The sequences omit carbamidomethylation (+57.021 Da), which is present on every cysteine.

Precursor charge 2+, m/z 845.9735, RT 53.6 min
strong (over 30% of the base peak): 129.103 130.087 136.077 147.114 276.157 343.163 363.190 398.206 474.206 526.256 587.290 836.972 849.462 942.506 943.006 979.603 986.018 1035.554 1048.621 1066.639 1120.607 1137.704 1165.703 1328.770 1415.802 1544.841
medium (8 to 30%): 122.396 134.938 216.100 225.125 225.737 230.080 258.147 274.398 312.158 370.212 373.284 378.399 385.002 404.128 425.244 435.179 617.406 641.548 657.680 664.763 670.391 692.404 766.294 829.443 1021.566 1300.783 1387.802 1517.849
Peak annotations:
147.114,y1
276.157,y2
363.190,y3
526.256,y4
1021.566,y9
670.391,b6
979.603,b9
1066.639,b10
1165.703,b11
1328.770,b12
1415.802,b13
1544.841,b14
129.103,y1-H2O
130.087,y1-NH3
258.147,y2-H2O
225.125,b2-H2O
312.158,b3-H2O
425.244,b4-H2O
1048.621,b10-H2O
1137.704,a11
1387.802,a13
836.972,precursor-H2O 2+
136.077,imm Y
Putative IDs:
  (ac)-SLSIARPLVSVYSEK | 99%
PTMs: acetylation on the N-terminus; Theoretical neutral mass: 1689.9301 Da; Mass error: +1.4 ppm; Backbone bonds with an ion: 7 of 14; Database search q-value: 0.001; Source protein: 60S ribosomal protein L4 (LOC113508986, A0A7E5X5U8); Location: 2-16; Protein's organism: Trichoplusia ni; Observed mass: 1689.932 Da

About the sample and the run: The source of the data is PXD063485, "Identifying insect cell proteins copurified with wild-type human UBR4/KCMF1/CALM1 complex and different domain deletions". Source species: Trichoplusia ni. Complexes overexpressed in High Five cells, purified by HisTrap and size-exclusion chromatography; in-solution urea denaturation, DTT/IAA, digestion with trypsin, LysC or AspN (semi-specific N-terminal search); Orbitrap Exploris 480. Sample conditions: strain: High Five cells; material: purified recombinant human UBR4/KCMF1/CALM1 complex with copurified insect proteins; extract: HisTrap affinity and size-exclusion purification. Cleaved with trypsin. The spectra come from Orbitrap Exploris 480, and fragmentation was by HCD.